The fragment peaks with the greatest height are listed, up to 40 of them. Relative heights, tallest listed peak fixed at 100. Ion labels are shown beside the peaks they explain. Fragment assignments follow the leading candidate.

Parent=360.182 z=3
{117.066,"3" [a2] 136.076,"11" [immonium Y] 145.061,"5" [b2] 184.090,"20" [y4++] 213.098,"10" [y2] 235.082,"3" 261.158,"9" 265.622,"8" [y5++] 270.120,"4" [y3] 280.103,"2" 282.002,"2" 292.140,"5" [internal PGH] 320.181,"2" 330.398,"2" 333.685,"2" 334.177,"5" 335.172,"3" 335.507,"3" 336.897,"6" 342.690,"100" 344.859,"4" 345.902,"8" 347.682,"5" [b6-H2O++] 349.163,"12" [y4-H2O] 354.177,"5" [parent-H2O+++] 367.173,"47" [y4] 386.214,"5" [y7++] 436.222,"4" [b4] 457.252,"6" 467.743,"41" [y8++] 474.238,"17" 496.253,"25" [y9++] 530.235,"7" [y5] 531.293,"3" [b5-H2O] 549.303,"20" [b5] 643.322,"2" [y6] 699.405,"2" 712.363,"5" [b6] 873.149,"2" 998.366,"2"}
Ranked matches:
#1 SGYKIYPGHG [99%]
Theoretical neutral mass: 1077.5243 Da
Share of listed intensity explained: 58%
Stretches of unproven order: H9-G10

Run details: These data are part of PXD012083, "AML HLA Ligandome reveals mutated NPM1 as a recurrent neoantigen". Sample organism: Homo sapiens. Sample conditions: material: peripheral blood mononuclear cells; clinical group: acute myeloid leukemia; extract: HLA-bound peptides (immunoprecipitation). There was no protease digestion in this experiment. Spectra were acquired by CID fragmentation.